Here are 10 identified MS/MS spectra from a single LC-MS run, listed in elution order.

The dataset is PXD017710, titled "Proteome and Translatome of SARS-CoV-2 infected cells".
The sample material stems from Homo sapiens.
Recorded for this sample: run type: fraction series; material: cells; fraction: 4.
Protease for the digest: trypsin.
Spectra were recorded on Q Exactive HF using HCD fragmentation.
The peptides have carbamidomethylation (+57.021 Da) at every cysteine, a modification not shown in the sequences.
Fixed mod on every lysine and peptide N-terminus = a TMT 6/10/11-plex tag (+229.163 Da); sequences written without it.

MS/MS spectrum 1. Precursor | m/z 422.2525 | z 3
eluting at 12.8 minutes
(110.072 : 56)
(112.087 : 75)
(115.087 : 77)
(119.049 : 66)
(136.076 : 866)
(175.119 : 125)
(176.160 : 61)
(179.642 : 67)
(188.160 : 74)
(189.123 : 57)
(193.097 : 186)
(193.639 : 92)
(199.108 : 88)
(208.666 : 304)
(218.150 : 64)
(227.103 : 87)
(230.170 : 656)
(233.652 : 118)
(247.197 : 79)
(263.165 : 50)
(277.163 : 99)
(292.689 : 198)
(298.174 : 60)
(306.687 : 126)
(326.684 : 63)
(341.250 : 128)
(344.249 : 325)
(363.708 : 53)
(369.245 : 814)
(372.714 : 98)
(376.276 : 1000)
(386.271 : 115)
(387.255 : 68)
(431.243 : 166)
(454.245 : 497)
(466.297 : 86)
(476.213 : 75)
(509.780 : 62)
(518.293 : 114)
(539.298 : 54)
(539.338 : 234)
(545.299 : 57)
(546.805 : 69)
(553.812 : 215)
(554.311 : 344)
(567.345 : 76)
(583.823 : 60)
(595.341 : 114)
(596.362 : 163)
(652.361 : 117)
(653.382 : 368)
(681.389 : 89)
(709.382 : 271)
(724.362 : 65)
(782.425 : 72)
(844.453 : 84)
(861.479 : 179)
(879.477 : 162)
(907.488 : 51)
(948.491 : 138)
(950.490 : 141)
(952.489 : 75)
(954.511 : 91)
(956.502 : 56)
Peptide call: RPEGGYK - very strong, 99%
Modified residues: only the fixed ones; Intensity explained: 46%; Neutral mass: 1263.736 Da
Assigned peaks: 112.087 (Imm-R-NH3) | 136.076 (Imm-Y) | 193.639 (b1^2) | 199.108 (int. PE-CO) | 227.103 (int. PE) | 230.170 (tag ion) | 233.652 (b2-NH3^2) | 298.174 (b3-NH3^2) | 306.687 (b3^2) | 326.684 (b4-NH3^2) | 363.708 (b5^2) | 376.276 (y1) | 386.271 (b1) | 466.297 (b2-NH3) | 539.338 (y2) | 595.341 (b3-NH3) | 596.362 (y3) | 652.361 (b4-NH3) | 653.382 (y4) | 709.382 (b5-NH3) | 782.425 (y5) | 879.477 (y6)

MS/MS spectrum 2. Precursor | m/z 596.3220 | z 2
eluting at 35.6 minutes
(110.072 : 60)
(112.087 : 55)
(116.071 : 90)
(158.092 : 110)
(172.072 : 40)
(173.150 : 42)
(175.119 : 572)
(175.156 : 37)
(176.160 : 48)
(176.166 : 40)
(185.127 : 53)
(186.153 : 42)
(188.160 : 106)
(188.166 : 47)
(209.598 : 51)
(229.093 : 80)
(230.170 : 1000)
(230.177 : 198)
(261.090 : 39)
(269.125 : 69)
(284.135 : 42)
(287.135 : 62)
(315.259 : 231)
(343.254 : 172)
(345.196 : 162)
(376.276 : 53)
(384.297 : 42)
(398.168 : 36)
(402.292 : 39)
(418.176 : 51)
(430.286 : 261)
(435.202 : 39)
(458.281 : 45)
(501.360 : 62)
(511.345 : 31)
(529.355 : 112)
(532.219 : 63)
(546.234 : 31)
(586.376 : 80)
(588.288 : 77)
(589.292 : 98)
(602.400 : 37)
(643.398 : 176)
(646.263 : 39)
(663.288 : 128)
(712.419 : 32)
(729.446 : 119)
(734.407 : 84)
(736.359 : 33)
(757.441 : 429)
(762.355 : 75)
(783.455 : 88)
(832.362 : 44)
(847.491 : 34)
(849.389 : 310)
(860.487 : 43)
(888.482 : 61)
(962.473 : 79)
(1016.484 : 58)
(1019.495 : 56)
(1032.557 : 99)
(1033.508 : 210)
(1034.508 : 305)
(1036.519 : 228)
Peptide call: ISVGGNMER - very strong, 99%
Modified residues: only the fixed ones; Intensity explained: 62%; Neutral mass: 1190.629 Da
Assigned peaks: 112.087 (Imm-R-NH3) | 158.092 (y1-NH3) | 172.072 (int. GN) | 175.119 (y1) | 229.093 (int. GGN) | 230.170 (tag ion) | 261.090 (int. ME) | 287.135 (y2-NH3) | 315.259 (a1) | 343.254 (b1) | 402.292 (a2) | 418.176 (y3-NH3) | 430.286 (b2) | 435.202 (y3) | 501.360 (a3) | 511.345 (b3-H2O) | 529.355 (b3) | 532.219 (y4-NH3) | 586.376 (b4) | 643.398 (b5) | 646.263 (y6-NH3) | 663.288 (y6) | 729.446 (a6) | 757.441 (b6) | 762.355 (y7) | 832.362 (y8-NH3) | 849.389 (y8) | 860.487 (a7) | 888.482 (b7)

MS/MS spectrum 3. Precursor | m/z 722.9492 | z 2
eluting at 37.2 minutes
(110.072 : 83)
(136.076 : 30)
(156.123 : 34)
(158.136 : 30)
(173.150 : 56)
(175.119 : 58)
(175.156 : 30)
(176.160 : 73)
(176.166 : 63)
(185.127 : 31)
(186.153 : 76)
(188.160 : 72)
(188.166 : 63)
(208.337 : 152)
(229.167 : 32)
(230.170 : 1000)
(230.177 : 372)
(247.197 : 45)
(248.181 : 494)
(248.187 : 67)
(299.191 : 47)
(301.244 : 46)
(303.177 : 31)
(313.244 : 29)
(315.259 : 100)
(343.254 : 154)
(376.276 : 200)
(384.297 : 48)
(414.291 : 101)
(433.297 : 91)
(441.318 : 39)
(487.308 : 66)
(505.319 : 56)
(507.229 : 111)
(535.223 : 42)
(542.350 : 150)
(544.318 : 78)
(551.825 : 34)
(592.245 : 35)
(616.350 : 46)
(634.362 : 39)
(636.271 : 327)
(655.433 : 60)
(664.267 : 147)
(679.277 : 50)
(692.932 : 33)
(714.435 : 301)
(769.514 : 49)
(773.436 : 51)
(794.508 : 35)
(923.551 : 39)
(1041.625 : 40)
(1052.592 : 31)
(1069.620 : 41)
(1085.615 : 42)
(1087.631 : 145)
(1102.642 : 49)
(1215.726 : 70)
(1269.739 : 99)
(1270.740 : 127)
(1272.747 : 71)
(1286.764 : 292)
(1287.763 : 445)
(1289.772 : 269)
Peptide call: LAQIREEK - very strong, 99%
Modified residues: only the fixed ones; Intensity explained: 37%; Neutral mass: 1443.884 Da
Assigned peaks: 230.170 (tag ion) | 315.259 (a1) | 343.254 (b1) | 376.276 (y1) | 414.291 (b2) | 487.308 (y2-H2O) | 505.319 (y2) | 542.350 (b3) | 551.825 (y7^2) | 616.350 (y3-H2O) | 634.362 (y3) | 655.433 (b4) | 714.435 (precursor-NH3^2) | 773.436 (y4-NH3) | 794.508 (b5-NH3) | 923.551 (b6-NH3) | 1041.625 (a7) | 1052.592 (b7-NH3) | 1069.620 (b7) | 1085.615 (y7-NH3) | 1102.642 (y7)

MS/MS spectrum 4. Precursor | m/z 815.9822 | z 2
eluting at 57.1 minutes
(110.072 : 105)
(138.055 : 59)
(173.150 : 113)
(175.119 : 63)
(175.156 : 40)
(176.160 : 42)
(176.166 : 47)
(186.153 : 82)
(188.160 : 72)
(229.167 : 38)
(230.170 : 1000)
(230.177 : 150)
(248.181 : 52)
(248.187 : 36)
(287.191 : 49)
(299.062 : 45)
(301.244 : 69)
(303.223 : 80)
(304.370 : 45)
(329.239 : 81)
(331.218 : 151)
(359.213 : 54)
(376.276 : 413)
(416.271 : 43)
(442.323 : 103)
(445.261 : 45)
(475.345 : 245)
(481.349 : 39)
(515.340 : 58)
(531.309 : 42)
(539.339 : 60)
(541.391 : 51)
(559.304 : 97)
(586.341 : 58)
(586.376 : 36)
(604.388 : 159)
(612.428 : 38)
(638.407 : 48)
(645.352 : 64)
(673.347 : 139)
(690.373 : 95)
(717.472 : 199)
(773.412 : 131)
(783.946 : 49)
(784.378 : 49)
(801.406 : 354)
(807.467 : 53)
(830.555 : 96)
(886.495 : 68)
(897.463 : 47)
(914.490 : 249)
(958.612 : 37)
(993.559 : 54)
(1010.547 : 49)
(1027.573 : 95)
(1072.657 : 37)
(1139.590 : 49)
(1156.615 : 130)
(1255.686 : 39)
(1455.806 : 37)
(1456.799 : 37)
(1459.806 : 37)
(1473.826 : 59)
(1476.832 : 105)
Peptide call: TNNNQILEVK - very strong, 99%
Modified residues: only the fixed ones; Intensity explained: 65%; Neutral mass: 1629.950 Da
Assigned peaks: 230.170 (tag ion) | 303.223 (a1) | 331.218 (b1) | 376.276 (y1) | 445.261 (b2) | 475.345 (y2) | 531.309 (a3) | 559.304 (b3) | 586.376 (y3-H2O) | 604.388 (y3) | 645.352 (a4) | 673.347 (b4) | 717.472 (y4) | 773.412 (a5) | 784.378 (b5-NH3) | 801.406 (b5) | 807.467 (precursor-NH3^2) | 830.555 (y5) | 886.495 (a6) | 897.463 (b6-NH3) | 914.490 (b6) | 958.612 (y6) | 1010.547 (b7-NH3) | 1027.573 (b7) | 1072.657 (y7) | 1139.590 (b8-NH3) | 1156.615 (b8) | 1255.686 (b9)

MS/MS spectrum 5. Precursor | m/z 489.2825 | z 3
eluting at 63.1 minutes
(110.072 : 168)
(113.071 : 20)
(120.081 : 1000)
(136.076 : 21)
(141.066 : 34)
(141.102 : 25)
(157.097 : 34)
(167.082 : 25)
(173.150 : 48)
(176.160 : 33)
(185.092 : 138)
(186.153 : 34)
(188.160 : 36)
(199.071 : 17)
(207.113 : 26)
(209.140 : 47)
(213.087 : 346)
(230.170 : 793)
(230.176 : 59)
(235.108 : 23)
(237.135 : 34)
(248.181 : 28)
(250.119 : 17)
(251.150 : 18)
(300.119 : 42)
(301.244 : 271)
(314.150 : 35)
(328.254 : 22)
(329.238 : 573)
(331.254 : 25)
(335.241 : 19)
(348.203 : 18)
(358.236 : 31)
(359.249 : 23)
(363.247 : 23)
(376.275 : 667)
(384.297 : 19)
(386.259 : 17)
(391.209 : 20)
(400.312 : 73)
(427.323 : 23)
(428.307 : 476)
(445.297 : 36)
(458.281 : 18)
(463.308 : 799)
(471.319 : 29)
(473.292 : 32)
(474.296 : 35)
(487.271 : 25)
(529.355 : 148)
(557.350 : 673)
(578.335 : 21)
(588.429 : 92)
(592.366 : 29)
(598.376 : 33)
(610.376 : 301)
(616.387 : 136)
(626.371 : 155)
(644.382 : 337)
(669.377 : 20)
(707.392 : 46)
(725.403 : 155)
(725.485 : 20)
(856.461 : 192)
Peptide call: VVESPDFSK - very strong, 99%
Modified residues: only the fixed ones; Intensity explained: 86%; Neutral mass: 1464.826 Da
Assigned peaks: 120.081 (Imm-F) | 157.097 (int. SP-CO) | 167.082 (int. SP-H2O) | 185.092 (int. SP) | 207.113 (int. FS-CO) | 213.087 (int. PD) | 230.170 (tag ion) | 235.108 (int. FS) | 300.119 (int. SPD) | 301.244 (a1) | 329.238 (b1) | 359.249 (y1-NH3) | 376.275 (y1) | 400.312 (a2) | 428.307 (b2) | 445.297 (y2-H2O) | 463.308 (y2) | 529.355 (a3) | 557.350 (b3) | 592.366 (y3-H2O) | 610.376 (y3) | 616.387 (a4) | 626.371 (b4-H2O) | 644.382 (b4) | 707.392 (y4-H2O) | 725.403 (y4) | 856.461 (b6)

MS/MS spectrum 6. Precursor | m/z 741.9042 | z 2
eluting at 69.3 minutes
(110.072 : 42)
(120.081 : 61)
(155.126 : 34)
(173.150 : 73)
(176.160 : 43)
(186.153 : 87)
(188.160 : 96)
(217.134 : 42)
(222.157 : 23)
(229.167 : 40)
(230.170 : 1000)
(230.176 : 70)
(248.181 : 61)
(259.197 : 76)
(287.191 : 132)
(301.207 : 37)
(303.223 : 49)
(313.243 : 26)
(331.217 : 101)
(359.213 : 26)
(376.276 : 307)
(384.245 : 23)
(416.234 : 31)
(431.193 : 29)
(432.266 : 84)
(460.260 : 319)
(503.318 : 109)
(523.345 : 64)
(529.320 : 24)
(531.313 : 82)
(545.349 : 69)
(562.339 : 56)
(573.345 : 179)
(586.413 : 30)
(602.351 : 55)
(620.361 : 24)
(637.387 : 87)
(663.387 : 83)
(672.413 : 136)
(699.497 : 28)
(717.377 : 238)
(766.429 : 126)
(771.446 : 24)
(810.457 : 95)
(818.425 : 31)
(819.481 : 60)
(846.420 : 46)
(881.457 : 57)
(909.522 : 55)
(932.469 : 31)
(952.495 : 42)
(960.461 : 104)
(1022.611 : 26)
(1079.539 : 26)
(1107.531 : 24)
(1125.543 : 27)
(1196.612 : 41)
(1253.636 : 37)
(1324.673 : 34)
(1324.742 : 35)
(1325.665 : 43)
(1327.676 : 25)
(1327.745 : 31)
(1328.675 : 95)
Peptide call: GPFADENFK - very strong, 99%
Modified residues: only the fixed ones; Intensity explained: 53%; Neutral mass: 1481.794 Da
Assigned peaks: 120.081 (Imm-F) | 230.170 (tag ion) | 259.197 (a1) | 287.191 (b1) | 376.276 (y1) | 384.245 (b2) | 431.193 (int. PFAD) | 503.318 (a3) | 523.345 (y2) | 531.313 (b3) | 602.351 (b4) | 620.361 (y3-NH3) | 637.387 (y3) | 717.377 (b5) | 766.429 (y4) | 818.425 (a6) | 846.420 (b6) | 881.457 (y5) | 932.469 (a7) | 952.495 (y6) | 960.461 (b7) | 1079.539 (a8) | 1107.531 (b8) | 1196.612 (y8)
Likely co-fragmented peptide: TEIVFTGEK, charge 2, m/z 741.43; its peaks: 460.260 (b2) | 562.339 (y3) | 573.345 (b3) | 663.387 (y4) | 672.413 (b4) | 810.457 (y5) | 819.481 (b5) | 909.522 (y6) | 1022.611 (y7)

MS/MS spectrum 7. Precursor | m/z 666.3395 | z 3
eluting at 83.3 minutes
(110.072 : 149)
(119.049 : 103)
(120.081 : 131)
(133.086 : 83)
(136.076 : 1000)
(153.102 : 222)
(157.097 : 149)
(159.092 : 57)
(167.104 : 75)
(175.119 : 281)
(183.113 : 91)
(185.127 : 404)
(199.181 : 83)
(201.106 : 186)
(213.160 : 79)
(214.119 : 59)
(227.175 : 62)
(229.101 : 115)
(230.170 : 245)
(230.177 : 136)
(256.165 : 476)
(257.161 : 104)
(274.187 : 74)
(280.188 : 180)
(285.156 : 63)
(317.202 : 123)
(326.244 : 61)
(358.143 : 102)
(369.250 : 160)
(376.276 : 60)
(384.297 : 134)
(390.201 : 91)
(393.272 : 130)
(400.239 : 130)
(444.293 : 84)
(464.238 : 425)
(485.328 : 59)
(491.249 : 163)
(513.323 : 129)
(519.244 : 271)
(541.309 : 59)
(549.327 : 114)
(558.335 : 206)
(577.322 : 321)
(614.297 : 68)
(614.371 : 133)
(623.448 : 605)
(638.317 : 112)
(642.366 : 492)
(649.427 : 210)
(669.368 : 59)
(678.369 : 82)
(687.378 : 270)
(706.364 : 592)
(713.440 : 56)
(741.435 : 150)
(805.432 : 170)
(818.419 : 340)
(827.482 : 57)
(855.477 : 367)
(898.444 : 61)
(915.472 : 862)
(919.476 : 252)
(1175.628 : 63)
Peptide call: SM[Oxidation]LEVNYPMENGIVR - very strong, 99%
Modified residues: oxidation on M2; Intensity explained: 61%; Neutral mass: 1995.997 Da
Assigned peaks: 136.076 (Imm-Y) | 175.119 (y1) | 201.106 (int. PM-CO) | 213.160 (int. IV) | 214.119 (int. VN) | 229.101 (int. PM) | 230.170 (tag ion) | 257.161 (y2-NH3) | 274.187 (y2) | 285.156 (int. NGI) | 317.202 (b1) | 358.143 (int. PME) | 400.239 (b2-CH4SO) | 444.293 (y4) | 464.238 (b2) | 513.323 (b3-CH4SO) | 541.309 (y5-NH3) | 549.327 (a3) | 558.335 (y5) | 577.322 (b3) | 642.366 (b4-CH4SO) | 669.368 (y6-H2O) | 678.369 (a4) | 687.378 (y6) | 706.364 (b4) | 741.435 (b5-CH4SO) | 805.432 (b5) | 818.419 (y7) | 855.477 (b6-CH4SO) | 898.444 (y8-NH3) | 915.472 (y8) | 919.476 (b6)

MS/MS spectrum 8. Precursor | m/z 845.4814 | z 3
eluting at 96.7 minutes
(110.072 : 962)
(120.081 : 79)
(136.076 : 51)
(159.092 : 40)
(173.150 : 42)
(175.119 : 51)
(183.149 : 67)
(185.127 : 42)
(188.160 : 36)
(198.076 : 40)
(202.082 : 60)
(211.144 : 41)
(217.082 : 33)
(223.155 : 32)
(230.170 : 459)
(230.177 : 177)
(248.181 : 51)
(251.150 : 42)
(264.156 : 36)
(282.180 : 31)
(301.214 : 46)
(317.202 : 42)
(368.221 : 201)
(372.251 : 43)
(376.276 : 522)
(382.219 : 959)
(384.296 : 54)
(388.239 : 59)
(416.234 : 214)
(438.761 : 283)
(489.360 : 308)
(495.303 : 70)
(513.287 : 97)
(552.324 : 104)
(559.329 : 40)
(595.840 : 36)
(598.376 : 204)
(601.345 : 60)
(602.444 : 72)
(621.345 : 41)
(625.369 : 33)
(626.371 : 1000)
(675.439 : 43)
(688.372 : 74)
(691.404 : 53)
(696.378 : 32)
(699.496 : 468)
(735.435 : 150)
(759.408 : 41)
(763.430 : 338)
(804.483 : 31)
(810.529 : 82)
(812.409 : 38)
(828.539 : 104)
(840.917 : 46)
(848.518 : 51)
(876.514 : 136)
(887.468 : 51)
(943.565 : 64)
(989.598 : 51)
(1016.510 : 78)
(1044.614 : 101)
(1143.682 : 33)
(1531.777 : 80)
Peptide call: GEPLHIINSSNVTDEPLLK - very strong, 99%
Modified residues: only the fixed ones; Intensity explained: 80%; Neutral mass: 2533.422 Da
Assigned peaks: 110.072 (Imm-H) | 183.149 (int. PL-CO) | 202.082 (int. NS) | 211.144 (int. PL) | 217.082 (int. TD) | 223.155 (int. LH-CO) | 230.170 (tag ion) | 251.150 (int. LH) | 376.276 (y1) | 382.219 (b5^2) | 388.239 (a2) | 416.234 (b2) | 438.761 (b6^2) | 489.360 (y2) | 495.303 (b7^2) | 513.287 (b3) | 552.324 (b8^2) | 595.840 (b9^2) | 598.376 (a4) | 602.444 (y3) | 626.371 (b4) | 696.378 (b11^2) | 699.496 (y4) | 735.435 (a5) | 763.430 (b5) | 810.529 (y5-H2O) | 828.539 (y5) | 848.518 (a6) | 876.514 (b6) | 943.565 (y6) | 989.598 (b7) | 1044.614 (y7) | 1143.682 (y8)
Likely co-fragmented peptide: SLEEAQEWLK, charge 2, m/z 845.98; its peaks: 559.329 (b3) | 675.439 (y3) | 688.372 (b4) | 759.408 (b5) | 804.483 (y4) | 887.468 (b6) | 1016.510 (b7)

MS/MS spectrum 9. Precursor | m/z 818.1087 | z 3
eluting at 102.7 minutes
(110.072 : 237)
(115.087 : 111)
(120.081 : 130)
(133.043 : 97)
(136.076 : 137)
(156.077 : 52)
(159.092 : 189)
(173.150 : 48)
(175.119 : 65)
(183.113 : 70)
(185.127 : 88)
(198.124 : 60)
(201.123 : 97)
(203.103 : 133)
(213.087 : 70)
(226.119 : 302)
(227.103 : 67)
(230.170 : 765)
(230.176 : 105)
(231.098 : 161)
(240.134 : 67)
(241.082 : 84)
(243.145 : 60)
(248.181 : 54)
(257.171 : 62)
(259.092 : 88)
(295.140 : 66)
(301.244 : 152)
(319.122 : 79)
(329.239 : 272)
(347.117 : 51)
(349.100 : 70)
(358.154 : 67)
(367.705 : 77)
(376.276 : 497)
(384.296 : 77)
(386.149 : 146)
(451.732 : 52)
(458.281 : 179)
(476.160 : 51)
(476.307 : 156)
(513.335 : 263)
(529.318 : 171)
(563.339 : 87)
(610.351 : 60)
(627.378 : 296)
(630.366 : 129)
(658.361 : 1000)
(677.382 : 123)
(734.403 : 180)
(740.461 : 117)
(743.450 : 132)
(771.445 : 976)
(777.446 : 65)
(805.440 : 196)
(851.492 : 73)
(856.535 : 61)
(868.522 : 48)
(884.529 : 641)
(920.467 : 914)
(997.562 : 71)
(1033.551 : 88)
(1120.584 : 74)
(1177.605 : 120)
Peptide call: VEAELLPQCWEQINHK - very strong, 99%
Modified residues: only the fixed ones; Intensity explained: 64%; Neutral mass: 2451.304 Da
Assigned peaks: 110.072 (Imm-H) | 133.043 (Imm-C(cam)) | 159.092 (Imm-W) | 198.124 (int. PQ-CO) | 226.119 (int. PQ) | 230.170 (tag ion) | 257.171 (y2^2) | 301.244 (a1) | 319.122 (int. CW-CO) | 329.239 (b1) | 347.117 (int. CW) | 376.276 (y1) | 386.149 (int. PQC) | 458.281 (b2) | 476.160 (int. CWE) | 513.335 (y2) | 529.318 (b3) | 610.351 (y3-NH3) | 627.378 (y3) | 630.366 (a4) | 658.361 (b4) | 740.461 (y4) | 743.450 (a5) | 771.445 (b5) | 851.492 (y5-NH3) | 856.535 (a6) | 868.522 (y5) | 884.529 (b6) | 997.562 (y6)

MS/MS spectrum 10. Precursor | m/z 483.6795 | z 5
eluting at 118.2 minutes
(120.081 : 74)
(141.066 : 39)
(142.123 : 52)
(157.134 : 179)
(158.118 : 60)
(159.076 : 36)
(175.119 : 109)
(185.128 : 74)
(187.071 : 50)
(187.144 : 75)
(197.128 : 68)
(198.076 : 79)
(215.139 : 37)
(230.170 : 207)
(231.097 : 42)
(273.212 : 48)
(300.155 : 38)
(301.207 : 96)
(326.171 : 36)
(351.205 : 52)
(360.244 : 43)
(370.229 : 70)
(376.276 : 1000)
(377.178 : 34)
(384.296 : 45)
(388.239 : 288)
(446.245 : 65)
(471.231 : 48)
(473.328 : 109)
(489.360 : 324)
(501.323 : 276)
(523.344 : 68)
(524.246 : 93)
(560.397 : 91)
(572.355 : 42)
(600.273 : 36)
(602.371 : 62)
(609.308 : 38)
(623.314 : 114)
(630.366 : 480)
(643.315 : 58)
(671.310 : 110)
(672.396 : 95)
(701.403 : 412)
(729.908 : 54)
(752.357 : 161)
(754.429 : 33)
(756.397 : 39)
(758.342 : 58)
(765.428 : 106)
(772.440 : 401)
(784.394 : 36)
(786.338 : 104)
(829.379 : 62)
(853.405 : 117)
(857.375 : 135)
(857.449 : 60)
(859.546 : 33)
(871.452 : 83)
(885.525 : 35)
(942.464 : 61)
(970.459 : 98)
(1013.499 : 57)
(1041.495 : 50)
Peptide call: ASLEAAIADAEQRGELAIK - very strong, 99%
Modified residues: only the fixed ones; Intensity explained: 67%; Neutral mass: 2413.361 Da
Assigned peaks: 157.134 (int. AI-CO) | 159.076 (int. AD-CO) | 185.128 (int. AI) | 187.071 (int. AD) | 230.170 (tag ion) | 273.212 (a1) | 300.155 (int. IAD) | 301.207 (b1) | 360.244 (a2) | 370.229 (b2-H2O) | 376.276 (y1) | 388.239 (b2) | 471.231 (int. EQRG) | 473.328 (a3) | 489.360 (y2) | 501.323 (b3) | 560.397 (y3) | 572.355 (y8^2) | 602.371 (a4) | 630.366 (b4) | 672.396 (y10^2) | 701.403 (b5) | 729.908 (y11^2) | 754.429 (b6-H2O) | 765.428 (y12^2) | 772.440 (b6) | 859.546 (y6) | 871.452 (b15^2) | 885.525 (b7)